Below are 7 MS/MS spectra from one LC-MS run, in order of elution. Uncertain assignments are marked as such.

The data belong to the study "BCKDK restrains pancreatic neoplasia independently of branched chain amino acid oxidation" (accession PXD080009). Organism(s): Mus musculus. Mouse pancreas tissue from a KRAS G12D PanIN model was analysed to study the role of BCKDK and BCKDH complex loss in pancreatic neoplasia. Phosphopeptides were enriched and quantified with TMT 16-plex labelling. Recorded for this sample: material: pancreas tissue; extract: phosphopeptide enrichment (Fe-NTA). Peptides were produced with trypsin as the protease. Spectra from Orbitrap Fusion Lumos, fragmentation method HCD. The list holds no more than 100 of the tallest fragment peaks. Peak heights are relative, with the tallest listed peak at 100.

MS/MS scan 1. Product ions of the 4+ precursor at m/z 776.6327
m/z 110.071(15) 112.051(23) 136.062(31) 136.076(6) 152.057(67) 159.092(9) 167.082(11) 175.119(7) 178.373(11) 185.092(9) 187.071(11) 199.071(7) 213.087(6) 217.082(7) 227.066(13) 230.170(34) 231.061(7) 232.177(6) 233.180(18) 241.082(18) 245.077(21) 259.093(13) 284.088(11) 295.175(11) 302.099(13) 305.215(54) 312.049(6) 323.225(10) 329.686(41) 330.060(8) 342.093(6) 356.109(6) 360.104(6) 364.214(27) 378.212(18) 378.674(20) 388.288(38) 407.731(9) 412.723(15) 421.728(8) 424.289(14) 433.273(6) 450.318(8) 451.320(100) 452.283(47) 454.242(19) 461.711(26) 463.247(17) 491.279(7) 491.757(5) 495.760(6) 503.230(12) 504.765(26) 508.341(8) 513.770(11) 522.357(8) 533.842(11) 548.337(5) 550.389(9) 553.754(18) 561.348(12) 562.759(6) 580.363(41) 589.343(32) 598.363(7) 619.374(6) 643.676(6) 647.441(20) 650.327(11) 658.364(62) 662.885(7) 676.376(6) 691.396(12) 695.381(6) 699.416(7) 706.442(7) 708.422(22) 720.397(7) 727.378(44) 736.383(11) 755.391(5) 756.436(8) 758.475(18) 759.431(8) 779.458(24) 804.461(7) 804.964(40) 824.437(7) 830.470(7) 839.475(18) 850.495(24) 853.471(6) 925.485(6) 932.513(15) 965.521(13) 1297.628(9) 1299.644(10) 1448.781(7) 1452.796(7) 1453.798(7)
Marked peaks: 451.320: y(1) +K[+304.2071]; 580.363: y(2) +E; 708.422: y(3) +Q; 779.458: y(4) +A; 850.495: y(5) +A; 965.521: y(6) +D; 699.416: y(7)++ +K[+304.2071]; 756.436: y(8)++ +N; 804.964: y(9)++ +P; 452.283: b(1) +[+304.2071]-F; 589.343: b(2) +H; 295.175: b(2)++; 378.674: b(3)++ +S[+79.9663]; 691.396: y(3)-NH3; 839.475: y(10)-H3PO4++; 932.513: y(11)-H3PO4++; 658.364: b(3)-H3PO4; 329.686: b(3)-H3PO4++; 378.212: b(4)-H3PO4++; 421.728: b(5)-H3PO4++; 461.711: b(5)-H2O++; 562.759: b(7)-H2O++; 424.289: a(1); 561.348: a(2); 167.082: internal PS-H2O; 185.092: internal PS; 187.071: internal DA; 548.337: internal K[+304.2071]D; 619.374: internal K[+304.2071]DA; 759.431: internal PNK[+304.2071]D; 830.470: internal PNK[+304.2071]DA; 110.071: imm(H); 159.092: imm(W); 305.215: cleaved tag
Assignment: [+304.2071]-FHS[+79.9663]PSTTWS[+79.9663]PNK[+304.2071]DAAQEK[+304.2071]
ID confidence: high, 90%
Modified residues: a TMTpro tag on the N-terminus, phosphorylation on S3, phosphorylation on S9, a TMTpro tag on K12 and a TMTpro tag on K18
Chemical formula: C113[13C]21H208N28[15N]6O45P2
Protein match: MKIAA3013 protein (Scaf11, Q6ZPE9)

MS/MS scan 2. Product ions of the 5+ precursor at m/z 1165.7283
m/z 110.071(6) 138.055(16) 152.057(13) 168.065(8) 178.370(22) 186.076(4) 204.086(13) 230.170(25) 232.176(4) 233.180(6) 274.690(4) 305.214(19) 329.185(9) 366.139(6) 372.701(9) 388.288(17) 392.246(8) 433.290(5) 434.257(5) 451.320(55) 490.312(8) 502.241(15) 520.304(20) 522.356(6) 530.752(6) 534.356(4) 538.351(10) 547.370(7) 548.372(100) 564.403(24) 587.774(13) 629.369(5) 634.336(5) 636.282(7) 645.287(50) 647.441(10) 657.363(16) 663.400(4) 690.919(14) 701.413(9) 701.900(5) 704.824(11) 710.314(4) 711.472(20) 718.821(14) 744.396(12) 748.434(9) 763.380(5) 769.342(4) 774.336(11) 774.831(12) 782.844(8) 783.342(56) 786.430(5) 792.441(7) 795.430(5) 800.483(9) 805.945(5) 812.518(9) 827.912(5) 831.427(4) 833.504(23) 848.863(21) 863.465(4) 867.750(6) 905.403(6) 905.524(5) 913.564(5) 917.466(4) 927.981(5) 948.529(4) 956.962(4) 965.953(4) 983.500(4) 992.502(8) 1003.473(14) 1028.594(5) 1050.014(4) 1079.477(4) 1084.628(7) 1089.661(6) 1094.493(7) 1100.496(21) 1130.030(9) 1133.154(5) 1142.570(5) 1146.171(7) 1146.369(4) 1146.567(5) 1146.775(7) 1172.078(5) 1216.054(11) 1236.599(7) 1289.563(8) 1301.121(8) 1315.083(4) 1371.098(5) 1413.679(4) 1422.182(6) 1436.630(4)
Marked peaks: 451.320: y(1) +K[+304.2071]; 548.372: y(2) +P; 274.690: y(2)++; 647.441: y(3) +V; 833.504: y(5) +GE; 948.529: y(6) +D; 690.919: y(7)++ +K[+304.2071]; 748.434: y(8)++ +D; 805.945: y(9)++ +D; 863.465: y(10)++ +D; 927.981: y(11)++ +E; 992.502: y(12)++ +E; 1050.014: y(13)++ +D; 1130.030: y(14)++ +C[+57.0215]; 1216.054: y(16)++ +GD; 392.246: b(1) +[+304.2071]-S; 520.304: b(2) +Q; 657.363: b(3) +H; 329.185: b(3)++; 744.396: b(4) +S; 372.701: b(4)++; 831.427: b(5) +S; 782.844: b(12)++; 983.500: y(12)-H2O++; 1315.083: y(18)-H3PO4++; 636.282: b(10)-NH3++; 774.336: b(12)-NH3++; 629.369: a(3); 663.400: internal TK[+304.2071]E; 792.441: internal TK[+304.2071]EE; 110.071: imm(H); 305.214: cleaved tag; 774.831: b(12)-NH3++ 13C
Assignment: [+304.2071]-SQHSSGNGNDFEMITK[+304.2071]EELEQQT[+79.9663]DGDC[+57.0215]DEEDDDK[+304.2071]DGEVPK[+304.2071]
ID confidence: moderate, 65%
Other possibilities: [+304.2071]-SQHSSGNGNDFEMIT[+79.9663]K[+304.2071]EELEQQTDGDC[+57.0215]DEEDDDK[+304.2071]DGEVPK[+304.2071] (very low, 35%)
The doubt is over which residue is modified.
Protein match: Translocation protein SEC62 (Sec62, Q8BU14)

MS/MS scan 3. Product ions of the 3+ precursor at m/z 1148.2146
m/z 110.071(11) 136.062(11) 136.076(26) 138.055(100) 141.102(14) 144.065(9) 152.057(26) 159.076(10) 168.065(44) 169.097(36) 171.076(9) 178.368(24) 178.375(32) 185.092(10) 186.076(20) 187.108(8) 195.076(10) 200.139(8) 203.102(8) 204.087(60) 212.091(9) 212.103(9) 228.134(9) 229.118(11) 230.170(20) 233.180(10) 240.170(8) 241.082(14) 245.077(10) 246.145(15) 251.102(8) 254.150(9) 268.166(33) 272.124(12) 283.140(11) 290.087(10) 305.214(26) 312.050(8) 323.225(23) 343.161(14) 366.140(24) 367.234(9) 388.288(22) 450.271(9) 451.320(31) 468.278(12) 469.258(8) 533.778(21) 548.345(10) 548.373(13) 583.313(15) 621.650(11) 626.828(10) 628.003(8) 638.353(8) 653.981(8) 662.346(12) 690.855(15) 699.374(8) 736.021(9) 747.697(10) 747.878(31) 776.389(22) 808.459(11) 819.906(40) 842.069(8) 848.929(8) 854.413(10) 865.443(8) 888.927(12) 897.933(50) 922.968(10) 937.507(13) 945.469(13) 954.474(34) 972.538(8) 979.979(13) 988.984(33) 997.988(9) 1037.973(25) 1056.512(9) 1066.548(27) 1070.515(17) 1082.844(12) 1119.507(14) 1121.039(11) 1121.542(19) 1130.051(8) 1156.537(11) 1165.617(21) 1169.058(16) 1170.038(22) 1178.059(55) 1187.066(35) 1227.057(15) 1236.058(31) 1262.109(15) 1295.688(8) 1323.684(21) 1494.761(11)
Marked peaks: 246.145: y(2) +NL; 972.538: y(10); 548.345: b(2) +[+304.2071]-RS; 808.459: b(4) +PY; 937.507: b(5) +E; 469.258: b(5)++; 1066.548: b(6) +E; 533.778: b(6)++; 1165.617: b(7) +V; 583.313: b(7)++; 626.828: b(8)++ +S; 1323.684: b(9) +A; 662.346: b(9)++; 690.855: b(10)++ +G; 1494.761: b(11) +N; 747.878: b(11)++; 776.389: b(12)++ +G; 819.906: b(13)++ +S; 1236.058: b(20)++; 228.134: y(2)-H2O; 229.118: y(2)-NH3; 854.413: b(14)-H3PO4++; 897.933: b(15)-H3PO4++; 954.474: b(16)-H3PO4++; 997.988: b(17)-H3PO4++; 1037.973: b(17)-H2O++; 1119.507: b(18)-H2O++; 1130.051: b(19)-H3PO4++; 1170.038: b(19)-H2O++; 1187.066: b(20)-H3PO4++; 1227.057: b(20)-H2O++; 1295.688: a(9); 268.166: internal PAV; 283.140: internal NPA; 367.234: internal PAVV; 468.278: internal PAVVT; 136.076: imm(Y); 305.214: cleaved tag
Assignment: [+304.2071]-RSPYEEVSAGNGSS[+79.9663]SLSYTNPAVVTTSANL
ID confidence: moderate, 70%
Other possibilities: [+304.2071]-RSPYEEVSAGNGSSS[+79.9663]LSYTNPAVVTTSANL (very low, 20%)
The doubt is over which residue is modified.
Protein match: Mucin-1 (Muc1, Q02496)

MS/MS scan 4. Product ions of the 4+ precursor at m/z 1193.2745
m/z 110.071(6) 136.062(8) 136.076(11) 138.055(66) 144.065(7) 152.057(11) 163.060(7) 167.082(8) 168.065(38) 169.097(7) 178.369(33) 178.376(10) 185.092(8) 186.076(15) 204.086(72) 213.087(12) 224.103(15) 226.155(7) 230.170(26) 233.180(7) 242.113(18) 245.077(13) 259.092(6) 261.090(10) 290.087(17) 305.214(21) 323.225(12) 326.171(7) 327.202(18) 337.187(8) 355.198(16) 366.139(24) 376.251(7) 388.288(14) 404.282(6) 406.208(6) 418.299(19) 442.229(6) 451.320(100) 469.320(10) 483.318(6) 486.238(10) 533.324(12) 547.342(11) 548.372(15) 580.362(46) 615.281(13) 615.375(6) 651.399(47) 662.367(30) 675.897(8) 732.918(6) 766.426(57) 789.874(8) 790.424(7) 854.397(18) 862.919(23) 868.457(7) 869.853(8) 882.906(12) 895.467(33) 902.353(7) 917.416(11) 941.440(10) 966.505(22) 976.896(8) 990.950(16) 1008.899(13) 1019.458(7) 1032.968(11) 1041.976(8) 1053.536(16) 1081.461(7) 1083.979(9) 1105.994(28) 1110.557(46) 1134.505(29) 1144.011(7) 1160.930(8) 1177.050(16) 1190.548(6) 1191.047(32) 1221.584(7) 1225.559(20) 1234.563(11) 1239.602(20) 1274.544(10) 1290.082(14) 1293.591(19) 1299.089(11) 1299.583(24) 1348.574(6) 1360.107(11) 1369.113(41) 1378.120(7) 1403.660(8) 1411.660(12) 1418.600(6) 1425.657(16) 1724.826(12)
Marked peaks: 451.320: y(1) +K[+304.2071]; 580.362: y(2) +E; 651.399: y(3) +A; 766.426: y(4) +D; 895.467: y(5) +E; 966.505: y(6) +A; 1053.536: y(7) +S; 1110.557: y(8) +G; 1239.602: y(9) +E; 1724.826: y(14); 862.919: y(14)++; 418.299: b(1) +[+304.2071]-L; 547.342: b(2) +E; 662.367: b(3) +D; 790.424: b(4) +Q; 1293.591: b(8); 789.874: b(10)++ +RE; 854.397: b(11)++ +E; 882.906: b(12)++ +G; 1221.584: y(9)-H2O; 917.416: b(13)-H3PO4++; 990.950: b(14)-H3PO4++; 1081.461: b(15)-H2O++; 1105.994: b(16)-H3PO4++; 1134.505: b(17)-H3PO4++; 1191.047: b(18)-H3PO4++; 1234.563: b(19)-H3PO4++; 1274.544: b(19)-H2O++; 1299.089: b(20)-H3PO4++; 167.082: internal PS-H2O; 185.092: internal PS; 224.103: internal PSG-H2O; 242.113: internal PSG; 245.077: internal ED; 259.092: internal EE; 261.090: internal ME; 355.198: internal LPSG; 486.238: internal PSGLM; 615.281: internal PSGLME; 305.214: cleaved tag; 1299.583: b(20)-H3PO4++ 13C
Assignment: [+304.2071]-LEDQMQEDREEGS[+79.9663]FTEGLSEAS[+79.9663]LPSGLMEGSAEDAEK[+304.2071]
ID confidence: moderate, 70%
Other possibilities: [+304.2071]-LEDQMQEDREEGS[+79.9663]FTEGLSEASLPS[+79.9663]GLMEGSAEDAEK[+304.2071] (very low, 15%); [+304.2071]-LEDQMQEDREEGS[+79.9663]FTEGLS[+79.9663]EASLPSGLMEGSAEDAEK[+304.2071] (very low, 5%)
The doubt is over which residue is modified.
Protein match: Caveolae-associated protein 2 (Cavin2, Q63918)

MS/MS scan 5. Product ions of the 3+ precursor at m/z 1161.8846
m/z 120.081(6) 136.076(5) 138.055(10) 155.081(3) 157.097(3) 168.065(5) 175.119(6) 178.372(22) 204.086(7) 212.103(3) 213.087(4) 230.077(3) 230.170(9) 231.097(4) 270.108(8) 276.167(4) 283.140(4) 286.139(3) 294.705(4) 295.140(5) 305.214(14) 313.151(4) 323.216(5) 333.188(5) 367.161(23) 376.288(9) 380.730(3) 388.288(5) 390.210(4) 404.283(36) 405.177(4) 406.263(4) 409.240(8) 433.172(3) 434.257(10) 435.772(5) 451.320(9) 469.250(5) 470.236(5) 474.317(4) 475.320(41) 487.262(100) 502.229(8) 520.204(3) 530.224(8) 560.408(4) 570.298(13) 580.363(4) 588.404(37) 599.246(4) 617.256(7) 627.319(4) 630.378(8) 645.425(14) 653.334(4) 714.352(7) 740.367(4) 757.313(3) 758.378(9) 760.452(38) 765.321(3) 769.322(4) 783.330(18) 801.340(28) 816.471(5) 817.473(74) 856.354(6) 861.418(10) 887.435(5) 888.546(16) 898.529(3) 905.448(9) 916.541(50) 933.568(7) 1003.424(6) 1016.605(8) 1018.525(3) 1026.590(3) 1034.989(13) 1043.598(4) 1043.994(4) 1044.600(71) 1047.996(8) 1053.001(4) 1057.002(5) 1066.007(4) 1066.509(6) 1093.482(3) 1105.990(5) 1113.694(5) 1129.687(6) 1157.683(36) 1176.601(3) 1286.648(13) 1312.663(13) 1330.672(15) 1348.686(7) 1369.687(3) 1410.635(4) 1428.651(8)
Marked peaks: 175.119: y(1) +R; 276.167: y(2) +T; 333.188: y(3) +G; 390.210: y(4) +G; 487.262: y(5) +P; 769.322: y(7) +TT[+79.9663]; 856.354: y(8) +S; 1003.424: y(9) +F; 1428.651: y(14); 404.283: b(1) +[+304.2071]-V; 475.320: b(2) +A; 588.404: b(3) +L; 645.425: b(4) +G; 760.452: b(5) +D; 817.473: b(6) +G; 916.541: b(7) +V; 1044.600: b(8) +Q; 1157.683: b(9) +L; 469.250: y(5)-H2O; 470.236: y(5)-NH3; 570.298: y(6)-H3PO4; 758.378: y(8)-H3PO4; 905.448: y(9)-H3PO4; 1018.525: y(10)-H3PO4; 1176.601: y(12)-H3PO4; 1330.672: y(14)-H3PO4; 1410.635: y(14)-H2O; 898.529: b(7)-H2O; 1026.590: b(8)-H2O; 376.288: a(1); 560.408: a(3); 888.546: a(7); 1016.605: a(8); 1129.687: a(9); 155.081: internal PG; 157.097: internal GV; 212.103: internal PGG; 230.077: internal GDG; 270.108: internal PGD; 286.139: internal LGD; 313.151: internal PGGT; 367.161: internal PPGD; 433.172: internal PGDY; 520.204: internal PGDYS; 530.224: internal PPGDY; 617.256: internal PPGDYS; 120.081: imm(F); 136.076: imm(Y); 305.214: cleaved tag
Assignment: [+304.2071]-VALGDGVQLPPGDYSTT[+79.9663]PGGTLFSTT[+79.9663]PGGTR
ID confidence: low, 55%
Other possibilities: [+304.2071]-VALGDGVQLPPGDYS[+79.9663]TTPGGTLFSTT[+79.9663]PGGTR (very low, 20%); [+304.2071]-VALGDGVQLPPGDY[+79.9663]STTPGGTLFSTT[+79.9663]PGGTR (very low, 15%); [+304.2071]-VALGDGVQLPPGDYST[+79.9663]TPGGTLFSTT[+79.9663]PGGTR (very low, 10%)
The doubt is over which residue is modified.
Protein match: Eukaryotic translation initiation factor 4E-binding protein 1 (Eif4ebp1, Q60876)

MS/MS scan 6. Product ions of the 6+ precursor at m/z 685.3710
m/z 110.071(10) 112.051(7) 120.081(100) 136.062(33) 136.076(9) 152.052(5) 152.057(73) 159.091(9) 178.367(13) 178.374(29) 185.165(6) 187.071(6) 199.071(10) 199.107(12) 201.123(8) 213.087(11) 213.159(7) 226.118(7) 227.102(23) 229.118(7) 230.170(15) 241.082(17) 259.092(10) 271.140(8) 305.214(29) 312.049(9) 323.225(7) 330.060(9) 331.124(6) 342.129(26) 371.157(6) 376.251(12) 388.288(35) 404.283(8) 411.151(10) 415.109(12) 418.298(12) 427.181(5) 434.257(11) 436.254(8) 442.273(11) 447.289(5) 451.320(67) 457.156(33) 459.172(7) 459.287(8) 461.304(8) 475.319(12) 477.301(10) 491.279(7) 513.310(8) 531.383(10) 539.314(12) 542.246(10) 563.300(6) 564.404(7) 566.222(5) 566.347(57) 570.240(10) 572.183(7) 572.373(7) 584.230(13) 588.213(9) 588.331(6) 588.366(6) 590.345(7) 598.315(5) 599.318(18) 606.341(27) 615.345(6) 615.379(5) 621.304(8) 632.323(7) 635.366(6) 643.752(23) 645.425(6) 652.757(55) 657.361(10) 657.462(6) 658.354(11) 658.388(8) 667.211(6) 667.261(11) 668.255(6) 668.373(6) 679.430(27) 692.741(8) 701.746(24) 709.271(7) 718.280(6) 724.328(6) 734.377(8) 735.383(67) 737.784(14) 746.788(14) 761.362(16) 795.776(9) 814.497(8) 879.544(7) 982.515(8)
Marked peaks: 451.320: y(1) +K[+304.2071]; 566.347: y(2) +D; 679.430: y(3) +L; 879.544: y(5) +SL; 376.251: b(1) +[+304.2071]-A; 477.301: b(2) +T; 606.341: b(3) +E; 735.383: b(4) +E; 459.287: b(2)-H2O; 588.331: b(3)-H2O; 305.214: cleaved tag
Assignment: [+304.2071]-ATEEPS[+79.9663]GTGSDELIK[+304.2071]SDQVNGVLVLSLLDK[+304.2071]
ID confidence: low, 50%
Other possibilities: [+304.2071]-ATEEPSGT[+79.9663]GSDELIK[+304.2071]SDQVNGVLVLSLLDK[+304.2071] (very low, 20%); [+304.2071]-ATEEPSGTGS[+79.9663]DELIK[+304.2071]SDQVNGVLVLSLLDK[+304.2071] (very low, 15%)
The doubt is over which residue is modified.
Protein match: Caveolae-associated protein 1 (Cavin1, O54724)

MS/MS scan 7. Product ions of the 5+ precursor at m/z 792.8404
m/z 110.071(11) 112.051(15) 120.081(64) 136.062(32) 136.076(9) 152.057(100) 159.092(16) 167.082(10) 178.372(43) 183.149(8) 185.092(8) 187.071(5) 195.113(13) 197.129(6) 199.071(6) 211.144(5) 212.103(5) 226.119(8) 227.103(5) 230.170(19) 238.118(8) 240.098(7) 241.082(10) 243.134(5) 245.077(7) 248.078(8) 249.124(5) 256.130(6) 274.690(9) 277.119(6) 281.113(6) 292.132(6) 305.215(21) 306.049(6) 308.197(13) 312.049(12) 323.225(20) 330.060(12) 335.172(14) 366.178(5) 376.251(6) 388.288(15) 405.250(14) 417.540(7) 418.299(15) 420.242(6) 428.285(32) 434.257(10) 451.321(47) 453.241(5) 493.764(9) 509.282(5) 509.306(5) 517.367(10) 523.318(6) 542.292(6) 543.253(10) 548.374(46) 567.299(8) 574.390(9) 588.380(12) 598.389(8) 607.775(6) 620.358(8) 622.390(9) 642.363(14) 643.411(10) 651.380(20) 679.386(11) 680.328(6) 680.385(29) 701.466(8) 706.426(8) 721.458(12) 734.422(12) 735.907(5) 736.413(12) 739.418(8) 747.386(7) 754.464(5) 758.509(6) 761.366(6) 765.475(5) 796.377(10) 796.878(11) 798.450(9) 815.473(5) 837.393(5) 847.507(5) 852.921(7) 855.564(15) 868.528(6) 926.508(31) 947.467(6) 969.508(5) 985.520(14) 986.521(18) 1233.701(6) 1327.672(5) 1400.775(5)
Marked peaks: 451.321: y(1) +K[+304.2071]; 548.374: y(2) +P; 274.690: y(2)++; 758.509: y(4) +PL; 855.564: y(5) +P; 428.285: y(5)++; 754.464: y(11)++; 376.251: b(1) +[+304.2071]-A; 523.318: b(2) +F; 651.380: b(3) +Q; 798.450: b(4) +F; 926.508: b(5) +Q; 1233.701: b(8) +PPL; 238.118: internal GTP-H2O; 256.130: internal GTP; 308.197: internal PPL; 405.250: internal PPLP; 120.081: imm(F); 305.215: cleaved tag
Assignment: [+304.2071]-AFQFQPPLPPGT[+79.9663]PPPLPQGTPPPLFTPPLPK[+304.2071]
ID confidence: low, 45%
Other possibilities: [+304.2071]-AFQFQPPLPPGTPPPLPQGT[+79.9663]PPPLFTPPLPK[+304.2071] (very low, 35%); [+304.2071]-AFQFQPPLPPGTPPPLPQGTPPPLFT[+79.9663]PPLPK[+304.2071] (very low, 10%)
The doubt is over which residue is modified.
Protein match: Zinc finger CCHC domain-containing protein 8 (Zcchc8, Q9CYA6)